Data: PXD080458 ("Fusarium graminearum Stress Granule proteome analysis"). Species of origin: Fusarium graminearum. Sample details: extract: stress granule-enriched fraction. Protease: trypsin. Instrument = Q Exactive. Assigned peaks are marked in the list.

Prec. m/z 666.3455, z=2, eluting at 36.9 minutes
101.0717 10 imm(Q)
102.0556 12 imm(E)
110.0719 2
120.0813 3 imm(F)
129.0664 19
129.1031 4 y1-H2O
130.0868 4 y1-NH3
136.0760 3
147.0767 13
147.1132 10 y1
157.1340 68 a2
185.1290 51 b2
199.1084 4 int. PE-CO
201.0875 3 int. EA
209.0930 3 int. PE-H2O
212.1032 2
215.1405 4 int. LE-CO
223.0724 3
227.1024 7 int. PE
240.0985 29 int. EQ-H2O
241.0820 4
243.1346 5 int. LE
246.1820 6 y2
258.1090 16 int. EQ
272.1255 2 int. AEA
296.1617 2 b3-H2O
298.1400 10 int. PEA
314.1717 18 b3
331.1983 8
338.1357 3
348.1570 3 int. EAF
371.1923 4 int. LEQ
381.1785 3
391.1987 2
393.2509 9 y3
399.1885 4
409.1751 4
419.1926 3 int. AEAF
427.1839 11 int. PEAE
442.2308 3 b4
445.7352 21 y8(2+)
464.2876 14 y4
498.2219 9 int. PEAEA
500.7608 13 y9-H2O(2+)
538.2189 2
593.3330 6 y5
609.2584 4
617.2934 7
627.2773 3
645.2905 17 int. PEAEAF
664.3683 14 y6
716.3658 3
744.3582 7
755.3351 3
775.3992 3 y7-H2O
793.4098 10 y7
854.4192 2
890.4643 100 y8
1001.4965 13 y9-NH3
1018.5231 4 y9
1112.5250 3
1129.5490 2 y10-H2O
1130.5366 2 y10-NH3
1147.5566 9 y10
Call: ALEQPEAEAFVK
P(correct): 0.99
Theoretical neutral mass: 1330.6769 Da | Explained intensity: 84% | Order not fixed by the main ion series: A1-L2